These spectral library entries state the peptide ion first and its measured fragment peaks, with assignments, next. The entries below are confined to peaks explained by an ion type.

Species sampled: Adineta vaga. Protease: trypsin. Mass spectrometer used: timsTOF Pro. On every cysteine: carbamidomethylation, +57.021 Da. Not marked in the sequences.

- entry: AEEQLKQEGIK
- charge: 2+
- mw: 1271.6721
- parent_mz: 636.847
m/z,Int.,label
230.112,5,EQ-CO internal
258.106,10,EQ internal
302.136,10,a3
317.220,19,y3
330.129,23,b3
369.140,19,EEQ-H2O internal
371.196,6,EQL internal
387.149,10,EEQ internal
428.248,9,y4-H2O
440.177,5,b4-H2O
446.263,21,y4
458.186,33,b4
463.282,5,y8-H2O(2+)
463.775,14,y8-NH3(2+)
472.286,23,y8(2+)
527.798,12,y9-H2O(2+)
536.803,56,y9(2+)
537.304,64,y9(2+) 13C
543.277,20,a5
556.312,26,y5-H2O
557.290,10,y5-NH3
563.790,5,b10(2+)
571.273,26,b5
574.322,54,y5
592.323,5,y10-H2O(2+)
601.324,45,y10(2+)
627.835,18,p-H2O(2+)
628.333,30,p-NH3(2+)
684.411,6,y6-H2O
702.416,100,y6
797.480,8,y7-H2O
815.499,72,y7
827.432,4,b7
925.549,8,y8-H2O
926.528,12,y8-NH3
943.557,35,y8
956.471,16,b8
1013.490,29,b9
1072.600,34,y9
1109.554,10,b10-NH3
1126.572,17,b10
Estimated confidence: 99%

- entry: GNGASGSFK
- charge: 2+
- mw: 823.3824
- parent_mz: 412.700
m/z,Int.,label
229.092,4,b3
276.169,2,y2-H2O
283.103,2,b4-NH3
294.180,14,y2
381.215,9,y3
403.694,1,p-H2O(2+)
404.183,4,p-NH3(2+)
420.225,3,y4-H2O
438.234,35,y4
444.187,1,b6
507.255,8,y5-H2O
525.266,100,y5
596.304,23,y6
635.316,2,y7-H2O
653.326,66,y7
Estimated confidence: 99%

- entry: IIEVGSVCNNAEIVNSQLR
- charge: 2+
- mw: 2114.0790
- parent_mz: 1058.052
m/z,Int.,label
356.215,37,b3
455.288,38,b4
503.296,23,y4
512.308,9,b5
571.346,7,a6
581.331,12,b6-H2O
599.334,12,y5-H2O
599.346,10,b6
617.335,41,y5
680.395,24,b7-H2O
698.406,20,b7
716.405,100,y6
802.392,8,y14(2+)
858.449,13,b8
871.932,11,y16-NH3(2+)
880.440,30,y16(2+)
958.530,38,y8
1029.572,8,y9
1049.541,7,p-NH3(2+)
1143.612,13,y10
1257.656,7,y11
1417.681,19,y12
1603.769,8,y14
Estimated confidence: 99%

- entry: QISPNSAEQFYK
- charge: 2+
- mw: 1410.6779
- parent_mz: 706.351
m/z,Int.,label
214.156,10,a2
310.181,14,y2
311.172,10,b3-H2O
312.156,6,b3-NH3
457.245,24,y3
533.254,5,y9-H2O(2+)
533.749,13,y9-NH3(2+)
542.259,26,y9(2+)
568.279,11,y4-NH3
585.302,26,y4
585.774,26,y10(2+)
610.283,10,b6-NH3
680.332,9,b7-H2O
697.344,70,p-H2O(2+)
697.846,100,p-H2O(2+) 13C
714.345,11,y5
785.384,22,y6
872.411,20,y7
986.460,19,y8
1083.516,47,y9
1170.545,35,y10
1171.543,39,y10 13C
Estimated confidence: 99%

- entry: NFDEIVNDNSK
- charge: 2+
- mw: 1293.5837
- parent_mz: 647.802
m/z,Int.,label
234.124,17,a2
234.144,2,y2
235.108,2,FD-CO internal
262.118,11,b2
263.104,5,FD internal
331.158,3,y3-NH3
344.122,3,NDN internal
348.188,8,y3
358.160,5,DEI internal
359.136,3,b3-H2O
360.118,7,b3-NH3
374.135,3,FDE-H2O internal
377.146,17,b3
392.146,7,FDE internal
431.154,2,NDNS internal
446.190,3,y4-NH3
457.230,3,DEIV internal
463.215,13,y4
478.194,6,a4
488.181,2,b4-H2O
489.162,9,b4-NH3
506.188,27,b4
560.233,10,y5-NH3
577.259,61,y5
591.276,3,a5
601.259,2,b5-H2O
602.249,2,b5-NH3
619.274,5,b5
658.313,5,y6-H2O
659.306,10,y6-NH3
676.325,100,y6
718.340,2,b6
772.382,5,y7-NH3
789.409,50,y7
900.441,11,y8-H2O
918.452,31,y8
1015.474,6,y9-H2O
1033.479,61,y9
1180.549,3,y10
Estimated confidence: 99%

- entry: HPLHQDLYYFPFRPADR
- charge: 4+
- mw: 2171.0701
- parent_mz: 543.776
m/z,Int.,label
235.119,9,b2
307.161,7,b5(2+)
330.193,28,b3-H2O
348.206,18,b3
356.167,9,b6-NH3(2+)
364.678,15,b6(2+)
390.202,11,y9(3+)
421.220,22,b7(2+)
429.736,13,y7(2+)
458.241,36,y4
471.234,26,b11(3+)
485.265,17,b4
494.235,7,b8-NH3(2+)
503.269,42,y8(2+)
584.798,79,y9(2+)
591.289,43,PLHQD internal
597.313,16,y5-NH3
608.968,37,y14(3+)
666.331,97,y10(2+)
684.345,30,PFRPAD internal
710.327,10,b6-H2O
722.874,70,y11(2+)
728.352,22,b6
744.380,26,y6-NH3
780.391,34,y12(2+)
823.425,10,b7-H2O
841.432,100,b7
844.417,54,y13(2+)
858.466,18,y7
912.943,7,y14(2+)
913.447,14,y14(2+) 13C
987.502,9,y8-H2O
988.502,20,y8-NH3
Estimated confidence: 99%